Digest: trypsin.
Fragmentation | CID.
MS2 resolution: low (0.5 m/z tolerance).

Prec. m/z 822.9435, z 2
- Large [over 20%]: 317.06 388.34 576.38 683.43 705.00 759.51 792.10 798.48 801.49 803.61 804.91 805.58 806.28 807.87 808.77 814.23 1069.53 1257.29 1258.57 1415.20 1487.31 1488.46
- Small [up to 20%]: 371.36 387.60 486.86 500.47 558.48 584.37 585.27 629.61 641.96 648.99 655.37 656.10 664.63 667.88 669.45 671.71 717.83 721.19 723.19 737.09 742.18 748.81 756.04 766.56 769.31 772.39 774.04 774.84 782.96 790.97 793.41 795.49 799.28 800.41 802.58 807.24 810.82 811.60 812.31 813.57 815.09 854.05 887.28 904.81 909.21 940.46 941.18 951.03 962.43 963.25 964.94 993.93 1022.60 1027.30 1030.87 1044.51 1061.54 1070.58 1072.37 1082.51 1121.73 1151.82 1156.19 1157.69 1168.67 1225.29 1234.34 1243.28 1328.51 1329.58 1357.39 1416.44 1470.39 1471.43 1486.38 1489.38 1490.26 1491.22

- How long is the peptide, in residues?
  Peptide length = 13 residues.

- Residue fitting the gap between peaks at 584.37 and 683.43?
  The residue mass of valine (V) is 99.07, which matches the gap of 99.06.

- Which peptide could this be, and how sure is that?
  [TMT6plex]-SAPVVQEESSINR
Reliability: very strong, 99%

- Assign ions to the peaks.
  317.06 b1 | 371.36 b2-NH3 | 388.34 b2 | 576.38 y5 | 584.37 b4 | 655.37 a5 | 683.43 b5 | 793.41 b6-H2O | 814.23 parent-H2O²⁺ | 940.46 b7 | 962.43 y8 | 1061.54 y9 | 1069.53 b8 | 1070.58 b8 13C | 1257.29 y11 | 1328.51 y12 | 1329.58 y12 13C

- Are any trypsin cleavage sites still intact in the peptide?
  None present.

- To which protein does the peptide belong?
  PHD finger protein 24 (Phf24, Q80TL4, Mus musculus), residues 64 to 76.